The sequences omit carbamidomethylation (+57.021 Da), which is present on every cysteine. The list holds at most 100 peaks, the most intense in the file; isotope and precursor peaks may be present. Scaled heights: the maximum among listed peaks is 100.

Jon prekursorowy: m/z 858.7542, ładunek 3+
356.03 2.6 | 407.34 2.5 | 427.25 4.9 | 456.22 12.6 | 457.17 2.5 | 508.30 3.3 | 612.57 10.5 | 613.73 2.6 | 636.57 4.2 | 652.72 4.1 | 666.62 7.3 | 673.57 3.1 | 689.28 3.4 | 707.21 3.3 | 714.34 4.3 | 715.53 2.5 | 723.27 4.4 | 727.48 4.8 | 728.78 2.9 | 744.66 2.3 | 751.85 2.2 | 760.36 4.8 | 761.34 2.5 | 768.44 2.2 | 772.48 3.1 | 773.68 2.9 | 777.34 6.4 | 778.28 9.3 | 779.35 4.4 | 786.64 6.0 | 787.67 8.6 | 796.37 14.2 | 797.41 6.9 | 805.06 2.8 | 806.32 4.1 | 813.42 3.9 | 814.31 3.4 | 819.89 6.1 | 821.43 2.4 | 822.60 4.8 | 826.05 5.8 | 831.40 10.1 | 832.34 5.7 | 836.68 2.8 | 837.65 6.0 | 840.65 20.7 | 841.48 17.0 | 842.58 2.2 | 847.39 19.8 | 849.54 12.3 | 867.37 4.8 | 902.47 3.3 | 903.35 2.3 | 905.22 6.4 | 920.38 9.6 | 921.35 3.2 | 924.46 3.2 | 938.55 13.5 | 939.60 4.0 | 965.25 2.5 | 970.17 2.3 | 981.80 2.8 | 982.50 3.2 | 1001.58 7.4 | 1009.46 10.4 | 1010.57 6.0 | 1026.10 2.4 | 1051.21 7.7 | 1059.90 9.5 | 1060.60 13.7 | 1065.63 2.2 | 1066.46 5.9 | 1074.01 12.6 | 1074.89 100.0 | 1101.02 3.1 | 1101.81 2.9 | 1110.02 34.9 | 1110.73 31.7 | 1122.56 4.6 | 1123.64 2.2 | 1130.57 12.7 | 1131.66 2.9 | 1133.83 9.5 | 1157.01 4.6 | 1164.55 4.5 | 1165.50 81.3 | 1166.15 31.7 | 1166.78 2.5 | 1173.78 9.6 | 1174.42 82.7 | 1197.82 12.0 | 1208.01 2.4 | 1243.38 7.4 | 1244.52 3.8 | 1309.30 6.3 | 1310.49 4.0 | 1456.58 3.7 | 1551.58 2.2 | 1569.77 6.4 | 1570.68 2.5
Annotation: 456.22 -> y3 +FQR(+6.02); 612.57 -> y5 +GV; 727.48 -> y6 +D; 1130.57 -> y9 +ECN; 840.65 -> y13^2; 905.22 -> y14^2 +E; 1026.10 -> y16^2 +IE; 1074.89 -> y17^2 +P; 1110.02 -> y18^2 +A; 1174.42 -> y19^2 +Q; 427.25 -> b4; 787.67 -> b13^2; 924.46 -> b15^2 +CN; 1059.90 -> b18^2 +DGV; 1133.83 -> b19^2 +F; 1197.82 -> b20^2 +Q; 831.40 -> y13-H2O^2; 1165.50 -> y19-H2O^2 or y19-NH3^2; 457.17 -> y3 iso1; 613.73 -> y5 iso1; 1131.66 -> y9 iso1
Rank 1: VQQAPIEEHWIIECNDGVFQR(+6.02) [confident, 99%]
Modified residues: a heavy SILAC label on R21
Mass error: -0.8 ppm
Backbone bonds with an ion: 13 of 20
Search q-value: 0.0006
Species: Mus musculus
Observed mass: 2573.241 Da

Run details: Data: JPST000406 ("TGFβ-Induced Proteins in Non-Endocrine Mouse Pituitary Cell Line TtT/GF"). Source species: Mus musculus. Recorded for this sample: strain: TtT/GF; material: cultured cells; silac mix: vehicle (light) and SB431542 TGFβ receptor I inhibitor (heavy); fraction: fraction 3. The digestion used trypsin. The instrument was LTQ Orbitrap. Fragment tolerance: 0.5 m/z.